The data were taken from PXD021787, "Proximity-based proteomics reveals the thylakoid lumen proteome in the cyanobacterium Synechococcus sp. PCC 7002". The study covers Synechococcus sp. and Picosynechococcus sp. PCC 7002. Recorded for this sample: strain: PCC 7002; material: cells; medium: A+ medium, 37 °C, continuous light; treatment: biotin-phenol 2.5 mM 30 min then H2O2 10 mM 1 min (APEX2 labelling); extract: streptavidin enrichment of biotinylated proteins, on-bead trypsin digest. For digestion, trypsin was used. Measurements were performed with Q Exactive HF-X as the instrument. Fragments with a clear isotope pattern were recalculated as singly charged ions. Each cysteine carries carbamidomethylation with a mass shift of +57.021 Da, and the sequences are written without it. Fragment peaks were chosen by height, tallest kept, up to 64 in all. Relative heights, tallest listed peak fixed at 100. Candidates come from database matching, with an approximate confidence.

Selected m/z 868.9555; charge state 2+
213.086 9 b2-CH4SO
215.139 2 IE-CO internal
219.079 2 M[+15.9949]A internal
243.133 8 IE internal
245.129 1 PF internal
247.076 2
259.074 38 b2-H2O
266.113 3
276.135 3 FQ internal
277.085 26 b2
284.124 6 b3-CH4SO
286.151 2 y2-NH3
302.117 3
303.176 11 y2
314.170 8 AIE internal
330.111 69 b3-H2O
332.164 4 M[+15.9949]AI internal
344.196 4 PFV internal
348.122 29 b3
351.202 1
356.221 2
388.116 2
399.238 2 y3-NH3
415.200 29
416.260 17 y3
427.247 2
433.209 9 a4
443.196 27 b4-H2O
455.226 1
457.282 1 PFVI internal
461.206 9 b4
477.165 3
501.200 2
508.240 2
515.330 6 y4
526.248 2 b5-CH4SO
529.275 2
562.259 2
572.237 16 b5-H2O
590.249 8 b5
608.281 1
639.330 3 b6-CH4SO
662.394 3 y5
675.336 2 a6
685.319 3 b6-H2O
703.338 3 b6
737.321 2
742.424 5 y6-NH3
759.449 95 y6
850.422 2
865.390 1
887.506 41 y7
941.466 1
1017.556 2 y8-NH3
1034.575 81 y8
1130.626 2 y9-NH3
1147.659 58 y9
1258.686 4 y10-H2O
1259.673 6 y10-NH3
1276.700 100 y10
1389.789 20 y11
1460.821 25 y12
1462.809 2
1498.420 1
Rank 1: EM[+15.9949]AIELFQPFVIQR
Conf.: near certain, 99%
Monoisotopic mass: 1735.8967 Da
Error: -0.2 ppm
Explained intensity: 92%
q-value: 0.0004
From protein: DNA-directed RNA polymerase subunit gamma (rpoC1, Q55085)
Stretches of unproven order: E1-M2, Q13-R14